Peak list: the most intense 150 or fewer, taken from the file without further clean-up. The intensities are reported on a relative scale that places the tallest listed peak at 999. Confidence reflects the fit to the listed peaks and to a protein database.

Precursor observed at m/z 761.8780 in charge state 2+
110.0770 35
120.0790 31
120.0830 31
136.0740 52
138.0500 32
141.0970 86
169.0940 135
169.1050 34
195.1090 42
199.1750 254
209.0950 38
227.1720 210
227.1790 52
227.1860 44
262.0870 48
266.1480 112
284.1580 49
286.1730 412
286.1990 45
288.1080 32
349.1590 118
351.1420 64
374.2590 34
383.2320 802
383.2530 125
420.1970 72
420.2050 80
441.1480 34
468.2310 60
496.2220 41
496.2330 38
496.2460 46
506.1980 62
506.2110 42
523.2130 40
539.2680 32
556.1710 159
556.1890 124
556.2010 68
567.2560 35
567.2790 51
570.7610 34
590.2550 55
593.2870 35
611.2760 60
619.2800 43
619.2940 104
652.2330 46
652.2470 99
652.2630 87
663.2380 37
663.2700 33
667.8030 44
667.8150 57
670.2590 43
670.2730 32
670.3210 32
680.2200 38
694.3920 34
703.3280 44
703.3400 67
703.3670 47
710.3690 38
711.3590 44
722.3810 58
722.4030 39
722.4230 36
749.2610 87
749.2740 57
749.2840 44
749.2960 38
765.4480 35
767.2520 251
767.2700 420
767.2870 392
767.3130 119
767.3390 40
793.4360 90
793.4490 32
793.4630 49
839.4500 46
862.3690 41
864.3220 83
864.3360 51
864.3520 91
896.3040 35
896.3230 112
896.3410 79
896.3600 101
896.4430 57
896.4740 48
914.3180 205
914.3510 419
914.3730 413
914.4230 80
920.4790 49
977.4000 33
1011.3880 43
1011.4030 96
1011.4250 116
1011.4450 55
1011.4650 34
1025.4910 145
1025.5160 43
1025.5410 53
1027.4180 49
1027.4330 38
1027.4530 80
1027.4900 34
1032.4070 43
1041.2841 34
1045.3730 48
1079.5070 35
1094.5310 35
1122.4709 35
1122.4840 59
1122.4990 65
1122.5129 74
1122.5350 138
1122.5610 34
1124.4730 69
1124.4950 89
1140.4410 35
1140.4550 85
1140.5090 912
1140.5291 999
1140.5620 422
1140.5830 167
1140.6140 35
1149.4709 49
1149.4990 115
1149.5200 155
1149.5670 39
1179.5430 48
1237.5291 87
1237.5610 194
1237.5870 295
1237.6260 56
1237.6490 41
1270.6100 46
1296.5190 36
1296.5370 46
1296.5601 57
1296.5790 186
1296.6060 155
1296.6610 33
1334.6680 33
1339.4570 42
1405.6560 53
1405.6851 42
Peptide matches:
- IIFPNHACEDPPAV: very strong
PTMs: none
Error: +8.4 ppm
Share of listed intensity explained: 29%
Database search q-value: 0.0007
Protein: Low-density lipoprotein receptor-related protein 10 (LRP10, Q7Z4F1)
Species: Homo sapiens
Stretches of unproven order: P4-H6
Explained peaks: 120.08 = F immonium, 199.18 = a2, 227.17 = b2, 266.15 = int PPA, 286.17 = y3, 349.16 = int PNH, 383.23 = y4, 420.20 = int PNHA, 441.15 = int HACE, 496.23 = int FPNH, 523.21 = int PNHAC, 570.76 = b10(2+), 619.29 = b11(2+), 652.25 = int PNHACE, 667.82 = b12(2+), 694.39 = a6, 703.33 = b13(2+), 722.38 = b6, 765.45 = a7, 793.44 = b7, 896.44 = b8, 1025.49 = b9, 1122.50 = b10-H2O, 1140.51 = b10, 1149.50 = y11, 1237.56 = b11, 1296.56 = y12, 1405.66 = b13

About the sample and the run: Organism: Homo sapiens. Experimental condition: run type: fraction series; strain: IHW09060; material: HLA-homozygous B lymphoblastoid cells; medium: RPMI with 15% fetal bovine serum and sodium pyruvate; extract: HLA-DQ-bound peptides (SPVL3 antibody affinity eluate); fraction: RP-HPLC fraction 21. The spectra come from peptides that were not subjected to protease digestion. Source instrument: TripleTOF 5600.